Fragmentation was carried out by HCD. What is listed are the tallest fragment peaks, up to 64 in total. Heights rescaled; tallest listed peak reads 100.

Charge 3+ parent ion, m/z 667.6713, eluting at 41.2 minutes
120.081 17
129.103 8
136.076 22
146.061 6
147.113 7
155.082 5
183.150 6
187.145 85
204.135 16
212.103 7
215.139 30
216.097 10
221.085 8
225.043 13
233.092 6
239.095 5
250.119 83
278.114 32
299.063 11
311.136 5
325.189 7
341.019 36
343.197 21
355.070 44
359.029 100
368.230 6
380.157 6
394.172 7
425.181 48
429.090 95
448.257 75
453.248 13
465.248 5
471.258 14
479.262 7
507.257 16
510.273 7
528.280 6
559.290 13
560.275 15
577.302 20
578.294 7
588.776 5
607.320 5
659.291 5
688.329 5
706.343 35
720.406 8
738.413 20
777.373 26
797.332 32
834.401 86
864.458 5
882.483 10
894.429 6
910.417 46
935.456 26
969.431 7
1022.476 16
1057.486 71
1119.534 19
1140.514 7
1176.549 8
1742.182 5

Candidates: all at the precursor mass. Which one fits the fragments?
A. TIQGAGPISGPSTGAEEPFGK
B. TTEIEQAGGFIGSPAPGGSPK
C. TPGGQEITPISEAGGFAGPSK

A
The b and y ions that match come to 19 for A, 1 for B and 1 for C.

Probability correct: 99%
Ion assignments:
120.081  immonium F
129.103  y1-H2O
147.113  y1
155.082  internal-GP
187.145  a2
204.135  y2
215.139  b2
325.189  b3-H2O
343.197  b3
448.257  y4
453.248  b5-H2O
471.258  b5
510.273  b6-H2O
528.280  b6
559.290  y5-H2O
560.275  y11(2+)
577.302  y5
588.776  y12(2+)
607.320  b7-H2O
688.329  y6-H2O
706.343  y6
720.406  b8-H2O
738.413  b8
777.373  y7
834.401  y8
864.458  b10-H2O
882.483  b10
935.456  y9
1022.476  y10
1119.534  y11
1176.549  y12